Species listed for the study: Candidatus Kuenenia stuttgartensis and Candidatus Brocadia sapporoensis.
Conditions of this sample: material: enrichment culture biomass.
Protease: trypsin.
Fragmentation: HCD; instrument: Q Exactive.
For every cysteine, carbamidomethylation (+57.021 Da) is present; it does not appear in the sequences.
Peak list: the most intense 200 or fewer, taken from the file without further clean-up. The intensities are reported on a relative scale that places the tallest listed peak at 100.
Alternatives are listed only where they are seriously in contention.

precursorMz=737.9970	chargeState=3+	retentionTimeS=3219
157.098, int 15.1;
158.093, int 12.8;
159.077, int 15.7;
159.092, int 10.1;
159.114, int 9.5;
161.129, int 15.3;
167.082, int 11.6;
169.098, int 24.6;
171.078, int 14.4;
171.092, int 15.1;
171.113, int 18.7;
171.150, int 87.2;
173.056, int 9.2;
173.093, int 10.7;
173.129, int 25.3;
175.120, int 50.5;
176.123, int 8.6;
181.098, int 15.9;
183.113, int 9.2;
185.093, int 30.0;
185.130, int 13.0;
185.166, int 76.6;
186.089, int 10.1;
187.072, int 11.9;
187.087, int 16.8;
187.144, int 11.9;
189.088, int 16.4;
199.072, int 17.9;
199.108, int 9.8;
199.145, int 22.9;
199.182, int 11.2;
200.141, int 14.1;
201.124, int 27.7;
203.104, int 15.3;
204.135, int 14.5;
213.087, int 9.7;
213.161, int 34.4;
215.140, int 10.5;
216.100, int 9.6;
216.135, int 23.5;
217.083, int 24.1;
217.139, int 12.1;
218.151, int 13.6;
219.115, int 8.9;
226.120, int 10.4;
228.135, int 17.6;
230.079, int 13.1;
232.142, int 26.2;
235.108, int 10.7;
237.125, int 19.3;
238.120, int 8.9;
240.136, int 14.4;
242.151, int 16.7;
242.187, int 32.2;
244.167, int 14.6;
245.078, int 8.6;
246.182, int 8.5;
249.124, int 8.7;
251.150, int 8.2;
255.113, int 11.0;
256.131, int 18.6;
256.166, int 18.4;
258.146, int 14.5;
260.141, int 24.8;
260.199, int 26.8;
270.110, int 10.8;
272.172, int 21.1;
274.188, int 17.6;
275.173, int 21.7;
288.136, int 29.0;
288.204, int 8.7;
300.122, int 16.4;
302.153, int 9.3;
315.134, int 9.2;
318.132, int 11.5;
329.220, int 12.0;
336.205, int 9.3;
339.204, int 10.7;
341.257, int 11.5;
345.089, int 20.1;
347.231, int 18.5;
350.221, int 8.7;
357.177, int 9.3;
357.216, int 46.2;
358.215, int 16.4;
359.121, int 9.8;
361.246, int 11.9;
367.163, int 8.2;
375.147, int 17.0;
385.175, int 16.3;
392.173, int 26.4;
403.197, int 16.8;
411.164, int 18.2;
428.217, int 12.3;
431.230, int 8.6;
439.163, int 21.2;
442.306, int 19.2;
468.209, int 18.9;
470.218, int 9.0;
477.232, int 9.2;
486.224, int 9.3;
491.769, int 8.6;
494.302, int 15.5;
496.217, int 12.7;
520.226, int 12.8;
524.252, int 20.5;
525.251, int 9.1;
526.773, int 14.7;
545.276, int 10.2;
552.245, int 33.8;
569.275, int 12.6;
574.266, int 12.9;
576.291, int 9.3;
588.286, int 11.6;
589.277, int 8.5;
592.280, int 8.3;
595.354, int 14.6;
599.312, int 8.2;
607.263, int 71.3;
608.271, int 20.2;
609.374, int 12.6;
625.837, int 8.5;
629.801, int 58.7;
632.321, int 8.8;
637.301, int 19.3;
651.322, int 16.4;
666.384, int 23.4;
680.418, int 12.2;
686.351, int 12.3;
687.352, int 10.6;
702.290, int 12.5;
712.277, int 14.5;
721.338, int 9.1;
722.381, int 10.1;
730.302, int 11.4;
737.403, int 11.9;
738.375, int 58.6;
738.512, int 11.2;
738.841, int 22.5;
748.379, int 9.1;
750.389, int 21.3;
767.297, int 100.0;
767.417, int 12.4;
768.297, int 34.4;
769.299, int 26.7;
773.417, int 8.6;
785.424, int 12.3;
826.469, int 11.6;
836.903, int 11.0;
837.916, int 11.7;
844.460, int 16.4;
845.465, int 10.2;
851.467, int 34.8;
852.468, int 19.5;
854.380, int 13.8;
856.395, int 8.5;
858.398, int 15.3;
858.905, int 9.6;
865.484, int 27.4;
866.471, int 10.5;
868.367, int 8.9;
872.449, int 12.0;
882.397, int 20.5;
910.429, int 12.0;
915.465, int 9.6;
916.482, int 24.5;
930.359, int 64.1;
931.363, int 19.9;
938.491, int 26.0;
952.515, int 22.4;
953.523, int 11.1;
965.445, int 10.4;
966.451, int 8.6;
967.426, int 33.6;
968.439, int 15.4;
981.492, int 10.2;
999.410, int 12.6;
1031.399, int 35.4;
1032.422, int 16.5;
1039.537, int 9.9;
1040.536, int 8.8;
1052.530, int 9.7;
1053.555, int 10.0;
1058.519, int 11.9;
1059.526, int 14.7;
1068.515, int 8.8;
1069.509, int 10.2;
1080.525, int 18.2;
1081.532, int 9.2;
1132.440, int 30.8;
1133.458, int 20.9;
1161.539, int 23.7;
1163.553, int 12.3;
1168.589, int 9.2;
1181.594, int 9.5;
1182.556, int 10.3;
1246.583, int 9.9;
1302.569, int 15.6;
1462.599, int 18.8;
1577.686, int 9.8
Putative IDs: {"VVGEN[Deamidated]HICGITTYCSQCGR": "highly likely, 95%"}
Mods: deamidation on N5
Formula: C89H142N28O32S3
Calculated mass: 2210.9507 Da
Explained intensity: 25%
Observed mass: 2210.969 Da
Order not fixed by the main ion series: E4-H6
Interpreted peaks: 767.297 -> y_6, 171.150 -> a_2, 607.263 -> y_5, 930.359 -> y_7, 175.120 -> y_1, 1031.399 -> y_8, 768.297 -> y_6 M+1, 967.426 -> b_9, 1132.440 -> y_9, 769.299 -> y_6 M+2, 392.173 -> y_3, 232.142 -> y_2, 199.145 -> b_2, 750.389 -> b_7, 439.163 -> int(GEN[Deamidated]H), 608.271 -> y_5 M+1, 931.363 -> y_7 M+1, 637.301 -> b_6, 1462.599 -> y_12, 256.166 -> b_3, 1080.525 -> b_10, 375.147 -> y_3-NH3, 1302.569 -> y_11, 520.226 -> y_4, 158.093 -> y_1-NH3, 1163.553 -> b_11-H2O, 910.429 -> b_8, 1052.530 -> a_10, 1081.532 -> b_10 M+1, 176.123 -> y_1 M+1